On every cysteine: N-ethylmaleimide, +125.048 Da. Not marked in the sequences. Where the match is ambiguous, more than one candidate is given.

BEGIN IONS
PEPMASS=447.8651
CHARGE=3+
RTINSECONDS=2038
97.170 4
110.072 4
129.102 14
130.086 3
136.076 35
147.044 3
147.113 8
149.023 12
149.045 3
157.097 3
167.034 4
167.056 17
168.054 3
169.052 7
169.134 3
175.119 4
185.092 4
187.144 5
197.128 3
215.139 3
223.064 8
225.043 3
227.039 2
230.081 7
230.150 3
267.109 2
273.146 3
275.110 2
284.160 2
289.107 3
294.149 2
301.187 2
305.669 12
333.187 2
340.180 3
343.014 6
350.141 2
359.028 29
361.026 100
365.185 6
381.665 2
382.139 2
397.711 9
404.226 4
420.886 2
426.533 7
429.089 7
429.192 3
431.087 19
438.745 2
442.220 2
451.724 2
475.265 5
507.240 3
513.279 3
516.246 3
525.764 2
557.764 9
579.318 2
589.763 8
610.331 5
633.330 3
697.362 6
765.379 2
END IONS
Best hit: YM[+15.9949]EHGETLAM[+15.9949]K, probability 99%
PTMs: oxidation on M2 and oxidation on M10; Chemical formula: C56H88N14O20S2; Calculated mass: 1340.5741 Da; Mass error: -0.4 ppm; Intensity explained: 26%; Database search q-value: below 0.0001; Protein: N(Alpha)-acetyltransferase 15/16, isoform A (Naa15-16, Q9VWI2); Position in protein: 43-53; Taxon: Drosophila melanogaster; Residues whose order the peaks leave open: G5-E6, T7-L8
Annotation:
- H immonium, 110.07
- y1-18, 129.10
- y1-17, 130.09
- Y immonium, 136.08
- y1, 147.11
- y2-64, 230.15
- b4^2, 289.11
- y2, 294.15
- y3-64, 301.19
- y3, 365.19
- b6^2, 382.14
- p-64^3, 426.53
- y8^2, 451.72
- y9-18^2, 507.24
- y9^2, 516.25
- y10-64^2, 557.76
- y5, 579.32
- y10^2, 589.76
- y7, 765.38

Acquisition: The sample was sourced from Drosophila melanogaster. Conditions of this sample: strain: S2R+; material: cells; genotype: control knockdown (lacZ dsRNA). Digestion: trypsin. Mass spectrometer Q Exactive Plus, fragmentation HCD.